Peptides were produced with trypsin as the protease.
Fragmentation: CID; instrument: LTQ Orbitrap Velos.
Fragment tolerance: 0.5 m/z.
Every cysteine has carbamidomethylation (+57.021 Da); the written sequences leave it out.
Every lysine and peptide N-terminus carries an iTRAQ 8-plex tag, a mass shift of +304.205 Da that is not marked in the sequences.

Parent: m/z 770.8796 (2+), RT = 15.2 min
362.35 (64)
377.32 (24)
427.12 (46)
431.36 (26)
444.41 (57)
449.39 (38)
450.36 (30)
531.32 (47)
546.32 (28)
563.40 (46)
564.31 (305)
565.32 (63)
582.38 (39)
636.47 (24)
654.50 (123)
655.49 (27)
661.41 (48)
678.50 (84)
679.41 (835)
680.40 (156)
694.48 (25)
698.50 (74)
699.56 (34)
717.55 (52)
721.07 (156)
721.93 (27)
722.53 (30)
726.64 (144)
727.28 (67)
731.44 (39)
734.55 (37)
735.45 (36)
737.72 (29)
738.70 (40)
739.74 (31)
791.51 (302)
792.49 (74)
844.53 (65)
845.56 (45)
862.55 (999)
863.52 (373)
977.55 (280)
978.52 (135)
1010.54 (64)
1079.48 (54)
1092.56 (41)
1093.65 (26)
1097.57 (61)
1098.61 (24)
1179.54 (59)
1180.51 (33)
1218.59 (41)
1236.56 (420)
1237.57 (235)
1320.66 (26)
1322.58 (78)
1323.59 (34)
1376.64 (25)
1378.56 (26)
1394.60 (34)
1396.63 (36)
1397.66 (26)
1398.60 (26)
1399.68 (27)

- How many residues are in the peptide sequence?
  12 amino acid residues.

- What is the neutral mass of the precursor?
  Multiplying (m/z − 1.00728) by 2 gives a neutral mass of 1539.745 Da.

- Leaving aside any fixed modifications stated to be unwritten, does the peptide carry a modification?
  No modification to report.

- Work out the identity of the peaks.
  444.41 y4+ | 531.32 y5+ +S | 694.48 y6+ +Y | 791.51 y7+ +P | 862.55 y8+ +A | 977.55 y9+ +D | 1092.56 y10+ +D | 1179.54 y11+ +S | 362.35 b1+ +G | 449.39 b2+ +S | 564.31 b3+ +D | 679.41 b4+ +D | 1010.54 b7+ +APY | 1097.57 b8+ +S | 844.53 y8-H2O+ | 431.36 b2-H2O+ | 546.32 b3-H2O+ | 661.41 b4-H2O+ | 1079.48 b8-H2O+ | 722.53 a5+ | 565.32 b3+ M+1 | 680.40 b4+ M+1 | 792.49 y7+ M+1 | 863.52 y8+ M+1 | 978.52 y9+ M+1 | 1093.65 y10+ M+1 | 1098.61 b8+ M+1 | 1180.51 y11+ M+1

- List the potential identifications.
  * GSDDAPYSPTAR (prob. 99%)

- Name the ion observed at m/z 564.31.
  What appears at m/z 564.31 is b3+, namely the first 3 residues (GSD), charge 1+.